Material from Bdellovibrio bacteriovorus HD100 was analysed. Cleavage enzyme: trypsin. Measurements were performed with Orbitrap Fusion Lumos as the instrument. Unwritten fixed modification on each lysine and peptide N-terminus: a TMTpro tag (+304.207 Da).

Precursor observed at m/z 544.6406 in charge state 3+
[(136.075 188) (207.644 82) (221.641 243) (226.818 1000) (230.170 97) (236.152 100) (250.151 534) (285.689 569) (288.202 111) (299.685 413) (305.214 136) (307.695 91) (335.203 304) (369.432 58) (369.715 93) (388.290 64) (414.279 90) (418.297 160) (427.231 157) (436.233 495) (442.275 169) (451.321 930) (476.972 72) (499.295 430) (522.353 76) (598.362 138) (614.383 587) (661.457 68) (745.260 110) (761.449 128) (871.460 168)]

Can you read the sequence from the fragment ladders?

A neutral mass of 1630.900 Da follows from the precursor at m/z 544.6406 with charge 3+.

The y series goes from the C-terminus, and its starting value is water plus a proton (19.018):
y1 451.321: +432.303 = K(+304.21)
y2 614.383: +163.062 = Y
y3 761.449: +147.066 = F
Delta (MH+ - last y): 870.46 = residues not identified by this step

The b ladder begins at 1.007 (a proton) and is read from the N-terminus:
b1 442.275: +441.268 = H with the terminal +304.21
b2 499.295: +57.020 = G
b3 598.362: +99.067 = V
b ion 871.460: +273.098 = a gap (could be S + W, in either order)
Final b -> MH+ less water: 742.44 = residues not identified by this step

Sequence with mass gaps: HGV(273.098 Da)FYK.

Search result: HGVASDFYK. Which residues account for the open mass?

273.098: ASD, 273.096 by calculation
The peptide's calculated mass is 1630.896 Da.

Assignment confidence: high, 99%
Peak labels: y1+ (451.321) | y2+ (614.383) | y2++ (307.695) | y3+ (761.449) | b1+ (442.275) | b1++ (221.641) | b2+ (499.295) | b2++ (250.151) | b3+ (598.362) | b3++ (299.685) | b4++ (335.203) | b6+ (871.460) | b6++ (436.233) | b5-H2O++ (369.715) | b6-H2O++ (427.231) | a1+ (414.279) | Imm-Y (136.075) | cleaved tag (305.214)